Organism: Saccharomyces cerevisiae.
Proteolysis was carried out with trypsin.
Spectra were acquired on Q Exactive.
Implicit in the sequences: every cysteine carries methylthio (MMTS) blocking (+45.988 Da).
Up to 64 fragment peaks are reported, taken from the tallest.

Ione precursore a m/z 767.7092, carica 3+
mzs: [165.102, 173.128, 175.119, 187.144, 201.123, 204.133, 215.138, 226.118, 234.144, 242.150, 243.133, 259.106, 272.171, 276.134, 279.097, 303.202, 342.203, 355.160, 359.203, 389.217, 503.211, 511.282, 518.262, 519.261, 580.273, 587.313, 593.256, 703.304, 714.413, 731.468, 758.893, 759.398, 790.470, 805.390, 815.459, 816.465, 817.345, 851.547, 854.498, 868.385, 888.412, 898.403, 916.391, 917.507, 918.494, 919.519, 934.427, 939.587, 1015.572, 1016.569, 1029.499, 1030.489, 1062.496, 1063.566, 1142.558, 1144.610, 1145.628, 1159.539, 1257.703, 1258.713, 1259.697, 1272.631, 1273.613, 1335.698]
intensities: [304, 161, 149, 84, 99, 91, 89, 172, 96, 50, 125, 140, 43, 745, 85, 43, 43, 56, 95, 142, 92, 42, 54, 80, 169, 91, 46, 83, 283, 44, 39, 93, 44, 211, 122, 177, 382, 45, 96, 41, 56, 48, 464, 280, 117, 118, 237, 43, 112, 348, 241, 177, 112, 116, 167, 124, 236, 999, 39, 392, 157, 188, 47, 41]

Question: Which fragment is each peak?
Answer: {"y1": 175.119, "y2": 272.171, "y3": 359.203, "y5": 587.313, "y7": 805.390, "y8": 934.427, "y9": 1062.496, "y10": 1159.539, "y10++": 580.273, "y11": 1272.631, "b6": 703.304, "b7": 817.345, "b9": 1029.499, "b8-H2O": 898.403, "internal PQE": 355.160}

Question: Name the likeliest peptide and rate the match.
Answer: HSVTYDNVILPQESMEVSPR (prob. 99%)